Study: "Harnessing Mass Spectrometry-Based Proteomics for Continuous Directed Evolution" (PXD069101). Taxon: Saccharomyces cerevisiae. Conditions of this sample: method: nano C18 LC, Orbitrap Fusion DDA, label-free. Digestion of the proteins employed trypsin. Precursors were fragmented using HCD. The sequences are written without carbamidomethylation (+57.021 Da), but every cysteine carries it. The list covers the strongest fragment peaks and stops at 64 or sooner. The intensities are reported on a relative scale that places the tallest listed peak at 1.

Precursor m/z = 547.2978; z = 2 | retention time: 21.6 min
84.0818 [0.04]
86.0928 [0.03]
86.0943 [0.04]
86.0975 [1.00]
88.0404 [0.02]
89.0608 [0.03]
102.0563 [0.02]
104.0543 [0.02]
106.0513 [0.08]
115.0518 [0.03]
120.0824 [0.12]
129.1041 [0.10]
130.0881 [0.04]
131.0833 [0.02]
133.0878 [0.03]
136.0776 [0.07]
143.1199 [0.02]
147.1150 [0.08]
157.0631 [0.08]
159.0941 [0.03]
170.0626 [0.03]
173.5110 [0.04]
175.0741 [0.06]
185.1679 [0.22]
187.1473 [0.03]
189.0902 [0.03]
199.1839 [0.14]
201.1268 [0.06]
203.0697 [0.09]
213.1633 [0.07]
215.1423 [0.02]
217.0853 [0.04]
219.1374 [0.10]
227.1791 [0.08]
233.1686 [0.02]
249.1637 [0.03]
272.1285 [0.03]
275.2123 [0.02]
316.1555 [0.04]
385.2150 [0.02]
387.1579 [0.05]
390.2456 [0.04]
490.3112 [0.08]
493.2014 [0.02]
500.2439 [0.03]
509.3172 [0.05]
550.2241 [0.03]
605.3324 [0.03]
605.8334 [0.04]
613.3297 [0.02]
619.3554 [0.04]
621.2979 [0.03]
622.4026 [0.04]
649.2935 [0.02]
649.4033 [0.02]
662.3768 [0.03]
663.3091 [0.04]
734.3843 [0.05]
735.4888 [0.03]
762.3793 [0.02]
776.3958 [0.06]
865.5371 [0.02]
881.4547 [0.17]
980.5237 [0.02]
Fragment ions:
86.0975 → immonium L/I
120.0824 → immonium F
203.0697 → b2
147.1150 → y1
175.0741 → a2
84.0818 → immonium K-NH3
130.0881 → y1-NH3
102.0563 → immonium E
649.4033 → y5
88.0404 → immonium D
Candidate peptides:
#1 SDELFLEIK [90%]
PTMs: none
Precursor error: +9.8 ppm
Explained intensity: 37%
Protein: Importin alpha re-exporter (CSE1, P33307)
Species: Saccharomyces cerevisiae
Neutral mass: 1092.581 Da
Order not shown by the fragments: S1-D2, E3-L4, F5-I8